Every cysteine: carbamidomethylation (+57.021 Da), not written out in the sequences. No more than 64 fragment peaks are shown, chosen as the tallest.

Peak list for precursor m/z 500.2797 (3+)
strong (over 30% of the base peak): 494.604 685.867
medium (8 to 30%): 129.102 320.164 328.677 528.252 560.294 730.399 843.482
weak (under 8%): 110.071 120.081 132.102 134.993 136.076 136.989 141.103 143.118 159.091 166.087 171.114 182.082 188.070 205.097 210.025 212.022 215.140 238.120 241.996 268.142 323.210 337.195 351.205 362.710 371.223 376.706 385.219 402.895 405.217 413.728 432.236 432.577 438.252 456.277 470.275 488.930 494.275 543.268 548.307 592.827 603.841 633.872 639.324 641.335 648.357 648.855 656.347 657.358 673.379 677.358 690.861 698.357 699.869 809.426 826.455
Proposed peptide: KGQRADLGLQRAW
Estimated confidence: 99%
Modified residues: none | Calculated monoisotopic mass: 1497.8164 Da | Bond coverage: 8 of 12 | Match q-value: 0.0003 | Protein match: Unconventional myosin-Id (MYO1D, O94832) | Location: 811-823 | Precursor neutral mass: 1497.817 Da
Labelled peaks: 143.118 int LG-CO, 159.091 immonium W, 171.114 int LG, 205.097 y1, 320.164 b6-NH3++, 328.677 b6++, 337.195 y5++, 376.706 b7-NH3++, 385.219 b7++, 405.217 b8-NH3++, 413.728 b8++, 432.236 y3, 494.275 parent-H2O+++, 494.604 parent-NH3+++, 543.268 y4-NH3, 560.294 y4, 603.841 b11-NH3++, 639.324 b6-NH3, 648.357 y11-H2O++, 648.855 y11-H2O++ iso1, 656.347 b6, 657.358 y11++, 673.379 y5, 677.358 y12-NH3++, 685.867 y12++, 730.399 y6, 809.426 b8-NH3, 826.455 b8, 843.482 y7

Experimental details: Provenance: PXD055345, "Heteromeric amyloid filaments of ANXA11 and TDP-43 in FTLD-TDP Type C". Sample organism: Homo sapiens. The sample: material: prefrontal cortex, sarkosyl-insoluble filament extract; clinical group: FTLD-TDP type C; extract: sarkosyl-insoluble, chymotrypsin digest; fraction: 1. The sample was digested using chymotrypsin. Recorded with HCD fragmentation (instrument: Q Exactive Plus).